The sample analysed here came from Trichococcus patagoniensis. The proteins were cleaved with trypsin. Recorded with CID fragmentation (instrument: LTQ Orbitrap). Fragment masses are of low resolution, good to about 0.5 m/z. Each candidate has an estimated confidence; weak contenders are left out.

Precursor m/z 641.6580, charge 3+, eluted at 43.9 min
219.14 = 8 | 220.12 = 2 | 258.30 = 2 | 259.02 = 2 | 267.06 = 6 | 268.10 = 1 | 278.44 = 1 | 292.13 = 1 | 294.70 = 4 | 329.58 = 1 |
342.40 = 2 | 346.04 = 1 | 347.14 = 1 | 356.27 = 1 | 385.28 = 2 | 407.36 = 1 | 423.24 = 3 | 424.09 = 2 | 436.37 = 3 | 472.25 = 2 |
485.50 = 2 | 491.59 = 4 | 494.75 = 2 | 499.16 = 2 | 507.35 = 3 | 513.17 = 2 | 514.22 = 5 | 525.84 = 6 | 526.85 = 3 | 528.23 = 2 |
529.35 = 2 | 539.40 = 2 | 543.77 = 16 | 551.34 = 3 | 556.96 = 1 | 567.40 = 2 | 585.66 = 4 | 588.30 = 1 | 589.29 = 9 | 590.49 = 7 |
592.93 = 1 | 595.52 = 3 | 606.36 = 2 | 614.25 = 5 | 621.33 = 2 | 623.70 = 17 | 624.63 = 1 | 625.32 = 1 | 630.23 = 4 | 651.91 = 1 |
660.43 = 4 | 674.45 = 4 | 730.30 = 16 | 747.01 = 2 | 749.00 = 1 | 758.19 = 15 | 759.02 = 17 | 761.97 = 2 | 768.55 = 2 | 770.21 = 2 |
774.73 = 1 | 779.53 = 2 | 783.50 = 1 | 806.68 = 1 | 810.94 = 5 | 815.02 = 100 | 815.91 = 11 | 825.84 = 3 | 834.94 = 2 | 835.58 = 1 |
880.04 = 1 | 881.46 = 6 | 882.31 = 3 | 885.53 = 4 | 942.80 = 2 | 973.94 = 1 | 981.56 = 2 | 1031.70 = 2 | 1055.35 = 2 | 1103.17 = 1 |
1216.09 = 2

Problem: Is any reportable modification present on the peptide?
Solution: Yes. What should be reported: carbamidomethylation on C8.

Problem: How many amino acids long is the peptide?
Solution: 17 residues in total.

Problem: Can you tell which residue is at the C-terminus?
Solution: That is lysine (K).

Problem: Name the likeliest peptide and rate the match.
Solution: YMLGPYGC(+57.02)LVATAIHEK (confidence 0.99)

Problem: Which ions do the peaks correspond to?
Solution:
ion	m/z
a2	267.06
y9^2	491.59
y15^3	543.77
y13^2	730.30
y14^2	758.19
y15^2	815.02
b9	1055.35

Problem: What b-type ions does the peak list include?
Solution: b9.